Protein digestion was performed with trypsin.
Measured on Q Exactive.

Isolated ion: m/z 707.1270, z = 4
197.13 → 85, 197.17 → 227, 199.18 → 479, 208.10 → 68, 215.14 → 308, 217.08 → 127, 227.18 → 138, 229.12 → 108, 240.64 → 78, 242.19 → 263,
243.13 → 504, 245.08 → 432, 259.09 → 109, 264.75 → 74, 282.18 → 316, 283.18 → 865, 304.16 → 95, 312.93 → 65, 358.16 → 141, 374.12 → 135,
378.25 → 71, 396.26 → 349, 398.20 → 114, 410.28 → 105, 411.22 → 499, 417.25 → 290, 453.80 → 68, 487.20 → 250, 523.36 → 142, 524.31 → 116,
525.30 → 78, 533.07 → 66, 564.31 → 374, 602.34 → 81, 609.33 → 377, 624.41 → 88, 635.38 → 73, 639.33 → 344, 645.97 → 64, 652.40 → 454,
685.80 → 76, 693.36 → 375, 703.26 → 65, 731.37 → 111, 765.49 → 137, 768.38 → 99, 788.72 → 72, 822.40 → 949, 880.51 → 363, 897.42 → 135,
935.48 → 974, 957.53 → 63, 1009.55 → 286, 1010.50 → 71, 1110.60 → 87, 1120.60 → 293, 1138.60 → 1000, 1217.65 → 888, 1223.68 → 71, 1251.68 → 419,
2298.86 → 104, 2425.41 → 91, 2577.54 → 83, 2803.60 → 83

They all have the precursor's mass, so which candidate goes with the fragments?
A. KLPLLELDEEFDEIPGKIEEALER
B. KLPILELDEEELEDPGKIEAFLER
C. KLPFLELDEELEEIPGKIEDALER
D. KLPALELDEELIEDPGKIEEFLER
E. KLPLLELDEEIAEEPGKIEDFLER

Answer: D
The b and y ion matches total 3 for A, 4 for B, 5 for C, 20 for D and 6 for E.

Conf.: almost certain, 99%
Ion assignments: 197.13 [b4-NH3++] | 199.18 [int LI-CO] | 215.14 [int LE-CO] | 217.08 [int DE-CO] | 227.18 [int LI] | 229.12 [int LD] | 242.19 [b2] | 243.13 [int LE] | 245.08 [int DE] | 259.09 [int EE] | 282.18 [int LPA] | 283.18 [int PGK] | 304.16 [y2] | 358.16 [int ELD] | 374.12 [int DEE] | 396.26 [int PGKI] | 398.20 [int DPGK] | 410.28 [b4] | 411.22 [int PALE] | 417.25 [y3] | 487.20 [int ELDE] | 523.36 [b5] | 524.31 [int PALEL] | 525.30 [int PGKIE] | 564.31 [y4] | 609.33 [y10++] | 624.41 [a6] | 635.38 [b6-NH3] | 639.33 [int PALELD] | 652.40 [b6] | 693.36 [y5] | 731.37 [y12++] | 765.49 [b7] | 768.38 [y19+++] | 822.40 [y6] | 880.51 [b8] | 935.48 [y7] | 1009.55 [b9] | 1110.60 [a10] | 1120.60 [y9] | 1138.60 [b10] | 1217.65 [y10] | 1223.68 [a11] | 1251.68 [b11]